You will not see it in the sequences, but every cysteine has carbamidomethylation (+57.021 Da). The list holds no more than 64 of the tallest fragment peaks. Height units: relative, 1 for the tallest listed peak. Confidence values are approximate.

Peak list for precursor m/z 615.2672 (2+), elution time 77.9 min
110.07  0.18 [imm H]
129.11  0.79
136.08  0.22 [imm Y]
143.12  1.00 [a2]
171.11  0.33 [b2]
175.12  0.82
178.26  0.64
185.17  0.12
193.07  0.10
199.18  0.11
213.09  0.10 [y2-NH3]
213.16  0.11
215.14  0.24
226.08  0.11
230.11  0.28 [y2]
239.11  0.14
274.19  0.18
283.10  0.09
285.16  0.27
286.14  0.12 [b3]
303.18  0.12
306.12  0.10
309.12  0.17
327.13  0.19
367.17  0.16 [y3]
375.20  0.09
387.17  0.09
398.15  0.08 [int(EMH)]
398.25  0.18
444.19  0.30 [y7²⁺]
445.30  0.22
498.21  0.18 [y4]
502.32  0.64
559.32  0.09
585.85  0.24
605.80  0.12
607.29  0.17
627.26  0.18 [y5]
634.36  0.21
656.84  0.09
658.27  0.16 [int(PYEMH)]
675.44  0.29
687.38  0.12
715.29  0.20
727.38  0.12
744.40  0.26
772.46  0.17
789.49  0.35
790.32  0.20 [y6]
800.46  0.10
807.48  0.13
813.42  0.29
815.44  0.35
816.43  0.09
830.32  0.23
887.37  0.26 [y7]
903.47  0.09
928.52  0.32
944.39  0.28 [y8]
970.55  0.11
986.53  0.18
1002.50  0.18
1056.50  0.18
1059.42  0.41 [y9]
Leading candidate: GIDGPYEMHPN (near certain, 99%)
Monoisotopic mass: 1228.5183 Da
Mass error: +1.3 ppm
Intensity explained: 30%
Bonds covered: 8 of 10
Observed mass: 1228.520 Da
Peptide ends: one end was not made by the enzyme

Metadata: Sample organism: Rhizobium etli CFN 42. Comparative proteomics of Rhizobium etli CFN42 grown free-living for 6 h in ammonium-succinate minimal medium versus bacteroids isolated from Phaseolus vulgaris nodules at 18 days post-inoculation. Protein profiles were used to identify condition-specific isoenzymes and to infer transcriptional regulatory networks for each state. Sample details: strain: CFN42; material: free-living cells; setting: free-living culture; time: 6 h growth; medium: minimal medium with ammonium chloride and succinate. Digestion was done with trypsin. Acquisition details: instrument LTQ, fragmentation HCD.